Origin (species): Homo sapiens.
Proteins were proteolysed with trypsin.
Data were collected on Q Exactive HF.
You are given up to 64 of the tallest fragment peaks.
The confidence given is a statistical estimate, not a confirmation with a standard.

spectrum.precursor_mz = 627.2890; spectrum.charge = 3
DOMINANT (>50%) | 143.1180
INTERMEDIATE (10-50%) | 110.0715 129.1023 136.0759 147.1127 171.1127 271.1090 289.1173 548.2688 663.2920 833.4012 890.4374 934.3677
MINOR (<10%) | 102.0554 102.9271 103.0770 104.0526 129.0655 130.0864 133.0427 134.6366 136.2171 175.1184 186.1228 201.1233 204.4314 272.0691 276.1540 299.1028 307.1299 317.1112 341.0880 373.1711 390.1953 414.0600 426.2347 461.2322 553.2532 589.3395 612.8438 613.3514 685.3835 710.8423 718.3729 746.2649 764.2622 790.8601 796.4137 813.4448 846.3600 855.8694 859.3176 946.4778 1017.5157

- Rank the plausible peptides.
  AVEC[+57.0215]C[+57.0215]DKALGLDSANEK
ID confidence: 0.99

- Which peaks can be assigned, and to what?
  {"102.0554": "E immonium", "129.1023": "y1-H2O", "130.0864": "y1-NH3", "133.0427": "C(cam) immonium", "143.1180": "a2", "147.1127": "y1", "171.1127": "b2", "276.1540": "y2", "373.1711": "y3-NH3", "390.1953": "y3", "461.2322": "y4", "548.2688": "y5", "663.2920": "y6", "710.8423": "y13++", "790.8601": "y14++", "833.4012": "y8", "846.3600": "y15-H2O++", "934.3677": "b8", "946.4778": "y9", "1017.5157": "y10"}

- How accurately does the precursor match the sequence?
  By calculation the m/z is 627.2890, which means an error of 0.0 ppm.

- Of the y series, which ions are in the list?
  y1, y2, y3, y4, y5, y6, y8, y9, y10, y13 and y14.